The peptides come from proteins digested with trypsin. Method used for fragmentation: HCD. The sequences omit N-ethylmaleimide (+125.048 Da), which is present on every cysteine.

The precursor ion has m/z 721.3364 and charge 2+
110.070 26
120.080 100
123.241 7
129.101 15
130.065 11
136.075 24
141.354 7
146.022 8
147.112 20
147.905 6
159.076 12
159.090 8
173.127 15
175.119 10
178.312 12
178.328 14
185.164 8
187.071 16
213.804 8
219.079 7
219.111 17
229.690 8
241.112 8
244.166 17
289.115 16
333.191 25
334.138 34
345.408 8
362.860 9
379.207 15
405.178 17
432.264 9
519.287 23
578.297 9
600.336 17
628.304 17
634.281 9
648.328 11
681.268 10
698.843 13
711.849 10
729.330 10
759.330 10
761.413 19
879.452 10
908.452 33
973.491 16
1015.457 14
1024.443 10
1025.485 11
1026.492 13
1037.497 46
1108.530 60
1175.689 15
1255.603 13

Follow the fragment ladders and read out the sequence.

For the precursor at m/z 721.3364 in charge state 2+, the neutral mass is 1440.658 Da.

Beginning at water plus a proton (19.018), read the y ions from the C-terminus:
y1 147.112: +128.094 = K
y2 333.191: +186.079 = W
y3 432.264: +99.073 = V
y4 519.287: +87.023 = S
y5 648.328: +129.041 = E
y6 761.413: +113.085 = L/I
y7 908.452: +147.039 = M(+15.99)
y8 1037.497: +129.045 = E
y9 1108.530: +71.033 = A
y10 1255.603: +147.073 = F
From the last y ion up to MH+: 186.06 = a gap that fits W, or A + D, or E + G (order open)

Here is the b series, read from the N-terminus and starting from a proton (1.007):
b? 187.071: +186.064 = a gap that fits W, or A + D, or E + G (order open)
b? 334.138: +147.067 = F
b? 405.178: +71.040 = A
b? 681.268: +276.090 = a gap that fits E + M(+15.99) (order open)

So far the sequence reads [gap 186.064]FAEM(ox)LESVWK, with masses in place of the unread parts. Mass does not tell L from I, so L stands for either.

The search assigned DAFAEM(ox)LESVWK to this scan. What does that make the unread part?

DA weighs 186.064, for the gap of 186.064.
Total: 1440.660 Da calculated, 1440.658 Da from the precursor.

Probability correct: 99%
Fragment ions:
* 120.080 = F immonium
* 129.101 = y1-H2O
* 147.112 = y1
* 159.076 = a2
* 159.090 = W immonium
* 187.071 = b2
* 219.111 = int AF
* 333.191 = y2
* 334.138 = b3
* 405.178 = b4
* 432.264 = y3
* 519.287 = y4
* 628.304 = y10 2+
* 648.328 = y5
* 681.268 = b6
* 761.413 = y6
* 908.452 = y7
* 973.491 = y8-CH4SO
* 1037.497 = y8
* 1108.530 = y9
* 1255.603 = y10